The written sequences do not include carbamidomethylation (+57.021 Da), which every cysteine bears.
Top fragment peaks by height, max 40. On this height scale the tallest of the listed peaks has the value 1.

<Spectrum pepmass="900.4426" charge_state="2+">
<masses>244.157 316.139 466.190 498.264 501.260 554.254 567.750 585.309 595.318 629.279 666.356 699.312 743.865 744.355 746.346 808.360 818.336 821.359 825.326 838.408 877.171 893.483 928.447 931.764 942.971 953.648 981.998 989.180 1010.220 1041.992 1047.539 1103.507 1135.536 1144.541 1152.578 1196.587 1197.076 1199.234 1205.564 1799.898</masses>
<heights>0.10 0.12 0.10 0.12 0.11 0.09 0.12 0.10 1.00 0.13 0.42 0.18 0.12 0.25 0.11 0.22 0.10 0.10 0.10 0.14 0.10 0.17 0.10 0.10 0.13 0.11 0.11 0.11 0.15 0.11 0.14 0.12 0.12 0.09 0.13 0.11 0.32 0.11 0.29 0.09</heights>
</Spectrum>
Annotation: 595.318 (y5), 666.356 (y6), 893.483 (y8), 743.865 (y13(2+)), 498.264 (b5), 1205.564 (b11)
Top candidate: AIEPSMFMNIAPPPER, probability 90%
Modified residues: none | Formula: C80H126N20O23S2 | Monoisotopic mass: 1798.8746 Da | Mass error: -2.2 ppm | Bond coverage: 5 of 15 | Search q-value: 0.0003 | Protein match: Cation channel sperm-associated targeting subunit tau (C2cd6, A0A5F8MPU3) | Position in protein: 303-318 | Precursor neutral mass: 1798.871 Da | Order not shown by the fragments: A1-E3, P4-S5, M6-M8, N9-I10, P12-R16

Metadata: Organism of origin: Mus musculus. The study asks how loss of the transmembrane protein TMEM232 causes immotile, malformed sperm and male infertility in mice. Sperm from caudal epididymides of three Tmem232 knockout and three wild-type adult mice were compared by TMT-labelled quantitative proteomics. Sample conditions: material: sperm from caudal epididymis; time: 8 weeks old; multiplexed genotypes: Tmem232 knockout and wild type. enzyme=trypsin. Spectra were acquired on timsTOF Pro. Fragments with a clear isotope pattern were recalculated as singly charged ions.